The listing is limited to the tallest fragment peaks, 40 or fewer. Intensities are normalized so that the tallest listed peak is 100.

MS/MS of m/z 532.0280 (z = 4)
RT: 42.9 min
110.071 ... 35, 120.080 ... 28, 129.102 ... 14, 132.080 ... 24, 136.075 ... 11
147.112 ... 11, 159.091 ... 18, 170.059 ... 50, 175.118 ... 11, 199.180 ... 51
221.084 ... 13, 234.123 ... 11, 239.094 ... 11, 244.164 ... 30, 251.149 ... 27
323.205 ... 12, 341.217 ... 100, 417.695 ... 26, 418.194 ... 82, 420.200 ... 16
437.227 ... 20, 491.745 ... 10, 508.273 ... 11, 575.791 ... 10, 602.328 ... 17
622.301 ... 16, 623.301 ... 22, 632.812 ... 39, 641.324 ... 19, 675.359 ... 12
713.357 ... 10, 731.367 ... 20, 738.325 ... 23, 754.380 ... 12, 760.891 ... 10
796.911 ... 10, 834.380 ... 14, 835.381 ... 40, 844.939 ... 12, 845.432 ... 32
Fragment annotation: immonium H = 110.07, immonium F = 120.08, y1-H2O = 129.10, immonium Y = 136.08, y1 = 147.11, immonium W = 159.09, y2 = 244.16, int IH = 251.15, y3-H2O = 323.21, y3 = 341.22, b3 = 437.23, b10-NH3++ = 575.79, y5 = 602.33, b11-NH3++ = 632.81, b11++ = 641.32, y6-H2O = 713.36, y6 = 731.37, y13++ = 760.89, y15++ = 844.94
Putative IDs:
1. WIHPASGRVYNIEFNPPK	0.90
Modified residues: none
Calculated monoisotopic mass: 2124.0905 Da
Explained intensity: 47%
Protein: GTP:AMP phosphotransferase AK3, mitochondrial (AK3, Q9UIJ7)
Position in protein: 129-146
Precursor neutral mass: 2124.083 Da

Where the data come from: The analysed material came from Homo sapiens. Protein cleavage by trypsin. Fragmentation type: HCD.